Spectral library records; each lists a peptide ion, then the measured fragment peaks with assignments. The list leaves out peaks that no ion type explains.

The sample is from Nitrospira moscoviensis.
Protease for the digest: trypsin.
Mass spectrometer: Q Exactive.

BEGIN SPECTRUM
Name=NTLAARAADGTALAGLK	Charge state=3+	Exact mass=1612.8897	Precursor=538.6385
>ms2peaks
(129.103,861) [y1-H2O]; (130.087,621) [y1-NH3]; (147.113,1000) [y1]; (188.103,825) [a2]; (198.088,368) [b2-H2O]
(199.072,77) [b2-NH3]; (216.098,616) [b2]; (242.150,95) [int. LAG]; (242.187,77) [y2-H2O]; (260.197,276) [y2]
(299.183,56) [int. AAR]; (311.173,127) [b3-H2O]; (317.219,497) [y3]; (329.183,63) [b3]; (388.256,458) [y4]
(414.234,66) [y9-H2O²⁺]; (501.340,222) [y5]; (572.383,142) [y6]; (607.847,200) [y13²⁺]; (634.363,77) [y14-H2O²⁺]
(643.367,834) [y14²⁺]; (699.909,552) [y15²⁺]; (730.448,231) [y8]; (845.477,69) [y9]; (987.555,63) [y11]
END SPECTRUM
P(correct): 99%

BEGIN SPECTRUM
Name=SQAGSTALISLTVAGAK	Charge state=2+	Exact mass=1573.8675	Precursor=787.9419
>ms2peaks
(129.066,73) [int. AG]; (129.103,438) [y1-H2O]; (130.086,106) [y1-NH3]; (147.113,274) [y1]; (155.081,67) [int. TA-H2O]
(171.112,49) [int. VA]; (173.094,36) [int. TA]; (185.128,42) [int. AL]; (188.103,88) [a2]; (198.087,68) [b2-H2O]
(199.072,145) [b2-NH3]; (200.139,35) [y2-H2O]; (201.123,45) [y2-NH3]; (216.098,1000) [b2]; (218.151,56) [y2]
(258.146,48) [y3-NH3]; (268.165,39) [int. TAL-H2O]; (269.125,67) [b3-H2O]; (275.172,210) [y3]; (286.176,40) [int. TAL]
(287.135,226) [b3]; (326.148,59) [b4-H2O]; (327.132,49) [b4-NH3]; (344.157,69) [b4]; (346.209,256) [y4]
(373.206,43) [int. STAL]; (445.278,144) [y5]; (546.328,135) [y6]; (659.413,96) [y7]; (746.441,381) [y8]
(859.525,340) [y9]; (972.610,269) [y10]; (1043.649,147) [y11]; (1144.700,118) [y12]; (1231.728,57) [y13]
(1288.761,81) [y14]; (1359.783,96) [y15]
END SPECTRUM
P(correct): 99%

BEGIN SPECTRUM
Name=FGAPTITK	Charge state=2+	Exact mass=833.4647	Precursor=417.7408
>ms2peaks
(70.066,99) [imm. P]; (74.061,15) [imm. T]; (84.082,35) [imm. K-NH3]; (86.097,84) [imm. L/I]; (120.081,1000) [imm. F]
(129.103,48) [y1-H2O]; (130.087,21) [y1-NH3]; (147.113,44) [y1]; (171.113,19) [int. PT-CO]; (177.103,98) [a2]
(181.098,62) [int. PT-H2O]; (199.108,59) [int. PT]; (205.098,334) [b2]; (215.141,12) [int. TI]; (230.151,21) [y2-H2O]
(248.161,85) [y2]; (270.145,15) [int. APT]; (276.135,23) [b3]; (280.177,44) [y5²⁺]; (294.182,43) [int. PTI-H2O]
(312.192,22) [int. PTI]; (327.167,19) [int. GAPT]; (361.245,37) [y3]; (413.241,21) [int. PTIT]; (462.294,27) [y4]
(559.346,112) [y5]; (630.385,24) [y6]; (687.404,55) [y7]
END SPECTRUM
P(correct): 99%

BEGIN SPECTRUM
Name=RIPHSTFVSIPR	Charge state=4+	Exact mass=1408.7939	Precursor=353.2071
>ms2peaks
(110.072,167) [imm. H]; (112.088,82) [imm. R-NH3]; (120.081,693) [imm. F]; (157.109,74) [y1-H2O]; (158.093,80) [y1-NH3]
(175.120,746) [y1]; (252.657,157) [b4²⁺]; (255.146,259) [y2-NH3]; (270.192,76) [b2]; (272.172,1000) [y2]
(287.166,128) [b5-H2O²⁺]; (296.173,143) [b5²⁺]; (337.691,395) [b6-H2O²⁺]; (346.695,167) [b6²⁺]; (411.224,92) [b7-H2O²⁺]
(472.290,343) [y4]; (504.304,201) [b4]
END SPECTRUM
P(correct): 99%